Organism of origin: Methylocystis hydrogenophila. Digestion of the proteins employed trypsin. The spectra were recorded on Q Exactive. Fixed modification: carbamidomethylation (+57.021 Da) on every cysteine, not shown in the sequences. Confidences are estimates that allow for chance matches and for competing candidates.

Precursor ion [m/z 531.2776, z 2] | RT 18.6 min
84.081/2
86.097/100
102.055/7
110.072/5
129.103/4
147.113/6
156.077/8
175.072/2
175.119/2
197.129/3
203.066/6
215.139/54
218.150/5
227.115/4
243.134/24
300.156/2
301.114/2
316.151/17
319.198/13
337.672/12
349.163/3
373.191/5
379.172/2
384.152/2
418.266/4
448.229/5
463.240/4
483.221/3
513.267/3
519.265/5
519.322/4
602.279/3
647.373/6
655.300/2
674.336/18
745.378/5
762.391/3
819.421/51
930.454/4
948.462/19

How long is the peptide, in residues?
10 residues in total.

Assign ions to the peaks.
84.081 -> K-NH3 immonium, 86.097 -> L/I immonium, 102.055 -> E immonium, 129.103 -> y1-H2O, 147.113 -> y1, 215.139 -> a2, 218.150 -> y2, 243.134 -> b2, 300.156 -> b3, 301.114 -> internal GDQ, 319.198 -> y3, 373.191 -> y7-NH3++, 418.266 -> y4, 647.373 -> y6, 745.378 -> y7-NH3, 819.421 -> y8, 930.454 -> y9-H2O, 948.462 -> y9

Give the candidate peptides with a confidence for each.
LEGDQTVTAK (confidence 99%)